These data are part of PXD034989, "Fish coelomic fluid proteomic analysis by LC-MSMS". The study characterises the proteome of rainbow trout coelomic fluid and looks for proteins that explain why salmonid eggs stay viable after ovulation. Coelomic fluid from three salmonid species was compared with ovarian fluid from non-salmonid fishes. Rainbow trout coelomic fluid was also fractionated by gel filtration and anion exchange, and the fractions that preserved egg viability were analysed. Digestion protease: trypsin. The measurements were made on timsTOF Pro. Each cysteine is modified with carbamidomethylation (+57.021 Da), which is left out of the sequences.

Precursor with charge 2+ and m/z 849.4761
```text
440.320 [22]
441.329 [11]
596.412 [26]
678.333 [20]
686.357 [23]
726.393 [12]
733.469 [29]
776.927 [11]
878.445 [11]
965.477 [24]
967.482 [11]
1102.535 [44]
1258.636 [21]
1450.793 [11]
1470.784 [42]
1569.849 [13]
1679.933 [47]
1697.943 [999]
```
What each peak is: 678.33 [y(6)] | 878.45 [y(8) +LS] | 965.48 [y(9) +S] | 1102.54 [y(10) +H] | 1258.64 [y(12) +GV] | 686.36 [y(13)^2 +L] | 1470.78 [y(14) +V] | 1569.85 [y(15) +V] | 440.32 [b(4)] | 596.41 [b(6) +GV] | 733.47 [b(7) +H] | 1450.79 [b(14)] | 1697.94 [prec]
Proposed peptides:
#1 KVVLGVHSLSATEETK (99%)
Formula: C74H128N20O25
Monoisotopic mass: 1696.9359 Da
Mass error: +1.0 ppm
Cleavages seen: 9 of 15
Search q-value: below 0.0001
Source protein: trypsin (cfd, A0A8D0A004)
Location: 79-94